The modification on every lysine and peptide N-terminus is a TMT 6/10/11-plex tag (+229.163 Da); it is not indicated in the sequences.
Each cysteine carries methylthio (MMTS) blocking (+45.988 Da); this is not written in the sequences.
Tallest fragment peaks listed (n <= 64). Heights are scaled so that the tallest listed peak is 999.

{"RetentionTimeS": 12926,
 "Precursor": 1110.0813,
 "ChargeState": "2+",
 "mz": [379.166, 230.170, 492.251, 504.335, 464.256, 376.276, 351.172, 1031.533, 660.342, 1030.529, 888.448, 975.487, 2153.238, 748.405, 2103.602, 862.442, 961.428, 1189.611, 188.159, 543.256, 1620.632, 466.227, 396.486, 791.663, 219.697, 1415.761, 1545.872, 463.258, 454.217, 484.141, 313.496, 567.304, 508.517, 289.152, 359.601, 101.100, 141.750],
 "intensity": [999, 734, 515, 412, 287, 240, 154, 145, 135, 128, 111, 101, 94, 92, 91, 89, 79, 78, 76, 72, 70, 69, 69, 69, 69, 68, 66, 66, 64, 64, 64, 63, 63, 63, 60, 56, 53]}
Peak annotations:
376.276  y1 +K
504.335  y2 +Q
748.405  y4 +ED
862.442  y5 +N
1030.529  y7 +PA
379.166  b1 +C
492.251  b2 +I
660.342  b4 +PA
888.448  b6 +LD
975.487  b7 +S
1189.611  b9 +LT
351.172  a1
464.256  a2
230.170  cleaved tag
1031.533  y7 13C
Possible peptides:
1. CIPALDSLTPANEDQK (prob. 0.99)
Matched intensity: 74% | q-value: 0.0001 | From protein: 60 kDa heat shock protein, mitochondrial (HSPD1, G1T3Y8) | Precursor neutral mass: 2218.148 Da

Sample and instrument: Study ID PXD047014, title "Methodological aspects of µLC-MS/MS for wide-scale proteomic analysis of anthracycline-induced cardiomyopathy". Taxon: Oryctolagus cuniculus. Conditions of this sample: strain: New Zealand White; material: left ventricular myocardium; tmt channels: daunorubicin-treated and saline control, 3 animals each. Proteolytic enzyme: trypsin. These are HCD spectra acquired on Q Exactive.